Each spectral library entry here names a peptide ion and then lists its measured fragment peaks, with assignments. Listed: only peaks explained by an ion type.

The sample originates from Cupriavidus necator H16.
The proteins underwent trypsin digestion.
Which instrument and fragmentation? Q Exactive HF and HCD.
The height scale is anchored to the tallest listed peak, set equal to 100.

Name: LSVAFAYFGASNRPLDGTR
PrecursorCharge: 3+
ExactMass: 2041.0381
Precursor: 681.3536
masses: [173.129, 175.119, 201.123, 282.181, 333.188, 572.297, 645.831, 727.362, 762.882, 836.412, 871.934, 921.470, 964.986, 965.485]
heights: [21, 17, 33, 42, 71, 19, 26, 57, 71, 94, 100, 35, 24, 34]
label: ["a2", "y1", "b2", "b3-H2O", "y3", "y11(2+)", "y12(2+)", "y13(2+)", "y14(2+)", "y15(2+)", "y16(2+)", "y17(2+)", "y18(2+)", "y18(2+) M+1"]
P(correct): 0.99

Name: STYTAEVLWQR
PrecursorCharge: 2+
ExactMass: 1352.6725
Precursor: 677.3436
masses: [136.076, 161.092, 171.076, 175.119, 189.087, 237.124, 247.108, 265.118, 303.178, 334.140, 435.188, 453.198, 489.257, 506.225, 574.297, 602.341, 701.409, 830.452, 901.489, 1002.537, 1165.601]
heights: [100, 13, 4, 21, 17, 13, 8, 15, 12, 15, 7, 5, 28, 5, 5, 34, 32, 45, 55, 52, 21]
label: ["immonium Y", "a2", "b2-H2O", "y1", "b2", "internal TY-CO", "internal TY-H2O", "internal TY", "y2", "b3-H2O", "b4-H2O", "b4", "y3", "b5-H2O", "y9-H2O(2+)", "y4", "y5", "y6", "y7", "y8", "y9"]
P(correct): 0.99

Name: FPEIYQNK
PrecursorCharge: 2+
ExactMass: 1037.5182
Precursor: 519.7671
masses: [84.081, 86.097, 102.055, 120.081, 129.102, 130.086, 136.076, 147.113, 199.108, 217.134, 227.103, 245.129, 261.156, 292.129, 340.187, 374.171, 389.215, 446.232, 552.278, 665.362, 794.405, 891.458]
heights: [20, 62, 8, 96, 48, 9, 15, 16, 16, 25, 42, 16, 17, 8, 15, 11, 10, 100, 28, 33, 32, 12]
label: ["immonium K-NH3", "immonium L/I", "immonium E", "immonium F", "y1-H2O", "y1-NH3", "immonium Y", "y1", "internal PE-CO", "a2", "internal PE", "b2", "y2", "internal YQ", "internal PEI", "b3", "y3", "y7(2+)", "y4", "y5", "y6", "y7"]
P(correct): 0.99